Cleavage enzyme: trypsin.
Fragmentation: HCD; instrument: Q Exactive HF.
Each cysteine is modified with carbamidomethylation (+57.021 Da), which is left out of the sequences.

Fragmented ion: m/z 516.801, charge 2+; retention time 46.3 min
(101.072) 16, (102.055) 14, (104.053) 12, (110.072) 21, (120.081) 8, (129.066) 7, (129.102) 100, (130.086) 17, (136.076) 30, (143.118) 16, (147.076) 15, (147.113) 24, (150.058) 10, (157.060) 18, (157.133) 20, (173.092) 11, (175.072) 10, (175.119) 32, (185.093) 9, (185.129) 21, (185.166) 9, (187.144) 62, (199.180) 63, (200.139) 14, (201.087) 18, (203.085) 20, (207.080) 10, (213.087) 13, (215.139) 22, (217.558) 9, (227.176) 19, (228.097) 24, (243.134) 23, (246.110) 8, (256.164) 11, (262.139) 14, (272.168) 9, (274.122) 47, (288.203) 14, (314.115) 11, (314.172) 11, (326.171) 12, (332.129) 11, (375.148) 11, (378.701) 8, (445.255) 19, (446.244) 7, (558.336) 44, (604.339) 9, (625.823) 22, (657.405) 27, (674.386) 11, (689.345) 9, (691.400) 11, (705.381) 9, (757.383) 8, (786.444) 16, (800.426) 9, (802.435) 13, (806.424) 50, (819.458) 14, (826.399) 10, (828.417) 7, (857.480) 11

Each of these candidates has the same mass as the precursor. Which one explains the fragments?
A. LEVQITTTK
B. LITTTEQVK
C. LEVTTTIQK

Option: B; peptide: LITTTEQVK. The b and y ions that match come to 3 for A, 5 for B and 3 for C.

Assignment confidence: 99%
Explained peaks:
| m/z | ion |
|---|---|
| 147.113 | y1 |
| 604.339 | y5 |
| 705.381 | y6 |
| 806.424 | y7 |
| 227.176 | b2 |
| 129.102 | y1-H2O |
| 130.086 | y1-NH3 |
| 199.180 | a2 |
| 101.072 | imm(Q) |
| 102.055 | imm(E) |
Likely co-fragmented peptide: SSAEVIAQAR (2+, m/z 516.28): b2 175.072, y1 175.119, b3 246.110, y4 445.255, y5 558.336, y6 657.405, y7 786.444, y8 857.480